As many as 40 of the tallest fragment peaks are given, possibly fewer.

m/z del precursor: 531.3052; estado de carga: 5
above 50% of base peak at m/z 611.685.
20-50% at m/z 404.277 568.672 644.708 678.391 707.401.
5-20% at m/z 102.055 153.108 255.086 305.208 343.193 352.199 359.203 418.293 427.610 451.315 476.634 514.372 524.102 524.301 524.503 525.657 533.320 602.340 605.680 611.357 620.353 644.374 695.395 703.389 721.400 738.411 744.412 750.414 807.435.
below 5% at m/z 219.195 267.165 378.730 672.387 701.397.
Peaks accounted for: y3 +PSR at 359.203, y6³⁺ +GK[+304.2054]K[+304.2054] at 427.610, y7³⁺ +F at 476.634, y8³⁺ +F at 525.657, y9³⁺ +E at 568.672, y10³⁺ +E at 611.685, y11³⁺ +V at 644.708, y12³⁺ +T at 678.391, y13³⁺ +S at 707.401, y14³⁺ +Q[+0.9840] at 750.414, b1 +[+304.2054]-V at 404.277, b2 +Q[+0.9840] at 533.320, b3 +S at 620.353, b4 +T at 721.400, b3-H2O at 602.340, b4-H2O at 703.389, E immonium at 102.055
Ranking:
1) [+304.2054]-VQ[+0.9840]STVEEFFGK[+304.2054]K[+304.2054]PSR | 99%
Chemical formula: C99[13C]21H194N29[15N]3O34; Precursor error: -5.8 ppm; Cleavages seen: 10 of 14; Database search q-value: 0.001; Source protein: Molecular chaperone DnaK (PTTT1_LOCUS3338, A0A8J9T522); Species: Phaeodactylum tricornutum; Measured neutral mass: 2651.490 Da; Stretches of unproven order: G10-K12, P13-R15

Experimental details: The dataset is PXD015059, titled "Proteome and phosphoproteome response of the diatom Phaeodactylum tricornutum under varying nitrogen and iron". Sample: Phaeodactylum tricornutum. Conditions of this sample: material: cells. Digested with trypsin. Instrument | LTQ Orbitrap Velos.